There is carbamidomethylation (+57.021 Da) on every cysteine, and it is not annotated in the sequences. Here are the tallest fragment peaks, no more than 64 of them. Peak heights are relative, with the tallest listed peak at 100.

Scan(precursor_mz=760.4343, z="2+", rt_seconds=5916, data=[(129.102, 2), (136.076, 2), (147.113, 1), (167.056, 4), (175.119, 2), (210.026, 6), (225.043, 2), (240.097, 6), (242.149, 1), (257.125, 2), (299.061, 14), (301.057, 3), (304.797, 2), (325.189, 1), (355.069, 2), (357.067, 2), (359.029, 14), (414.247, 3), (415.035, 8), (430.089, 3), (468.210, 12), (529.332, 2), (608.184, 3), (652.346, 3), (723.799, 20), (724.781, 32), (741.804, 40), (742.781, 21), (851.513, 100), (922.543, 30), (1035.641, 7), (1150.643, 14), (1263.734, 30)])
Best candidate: QQLDLAPAGVLPAAR, probability 0.99
Modified residues: none
Monoisotopic mass: 1518.8518 Da
Cleavages seen: 7 of 14
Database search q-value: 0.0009
Order not shown by the fragments: P7-L11, P12-A14
Peak annotations: 175.119 [y1+] | 240.097 [b2-NH3+] | 242.149 [QL internal] | 257.125 [b2+] | 325.189 [PAGV internal] | 414.247 [y4+] | 468.210 [b4-NH3+] | 851.513 [y9+] | 922.543 [y10+] | 1035.641 [y11+] | 1150.643 [y12+] | 1263.734 [y13+]

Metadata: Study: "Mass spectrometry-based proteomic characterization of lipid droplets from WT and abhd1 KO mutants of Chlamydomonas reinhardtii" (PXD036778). The material is from Chlamydomonas reinhardtii. Sample details: material: isolated lipid droplets; treatment: nitrogen starvation; genotype: abhd1-2 knockout. The peptides result from digestion with trypsin. Recorded on Q Exactive HF.